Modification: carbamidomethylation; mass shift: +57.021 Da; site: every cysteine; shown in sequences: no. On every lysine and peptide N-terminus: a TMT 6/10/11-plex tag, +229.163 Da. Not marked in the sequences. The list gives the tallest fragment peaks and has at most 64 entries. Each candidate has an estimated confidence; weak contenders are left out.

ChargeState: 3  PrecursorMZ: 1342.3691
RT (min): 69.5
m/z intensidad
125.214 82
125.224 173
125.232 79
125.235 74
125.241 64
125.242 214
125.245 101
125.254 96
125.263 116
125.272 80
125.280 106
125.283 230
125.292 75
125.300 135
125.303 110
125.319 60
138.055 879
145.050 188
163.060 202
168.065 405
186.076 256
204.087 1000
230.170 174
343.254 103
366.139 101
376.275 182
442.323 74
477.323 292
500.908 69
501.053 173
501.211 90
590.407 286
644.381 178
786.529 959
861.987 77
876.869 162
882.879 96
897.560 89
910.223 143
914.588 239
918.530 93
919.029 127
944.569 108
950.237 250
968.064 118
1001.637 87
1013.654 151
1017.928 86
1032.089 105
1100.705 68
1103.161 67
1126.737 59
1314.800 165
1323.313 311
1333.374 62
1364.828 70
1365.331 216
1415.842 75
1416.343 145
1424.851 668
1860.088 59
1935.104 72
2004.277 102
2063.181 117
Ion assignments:
376.275	y1 +K
477.323	y2 +T
590.407	y3 +L
786.529	y5 +PV
914.588	y6 +Q
1013.654	y7 +V
1126.737	y8 +I
343.254	b1 +L
442.323	b2 +V
644.381	b4 +SD
1001.637	b5 +K
1100.705	b6 +V
1860.088	b13
897.560	y6-17
138.055	HexNAc fragment oxonium
168.065	HexNAc-2H2O oxonium
186.076	HexNAc-H2O oxonium
204.087	HexNAc oxonium
366.139	HexHexNAc oxonium
950.237	Y1^3
1017.928	Y2^3
1323.313	Y0^2
1424.851	Y1^2
230.170	cleaved tag
Top candidate: LVSDKVN[Glycan:HexNAc2Hex6]GTFIVQPVLTK via the M+1 peak - 0.90
Chemical formula: C166[13C]12H298N27[15N]3O72; Calculated monoisotopic mass: 4023.0893 Da; Intensity explained: 60%; Bonds covered: 12 of 17; Measured neutral mass: 4024.085 Da (M+1 peak)

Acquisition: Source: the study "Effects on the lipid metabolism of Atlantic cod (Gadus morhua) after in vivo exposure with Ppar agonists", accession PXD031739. The biological source of the sample is Gadus morhua. Sample conditions: material: liver. Digestion of the proteins employed trypsin. Instrument: Q Exactive; fragmentation: HCD.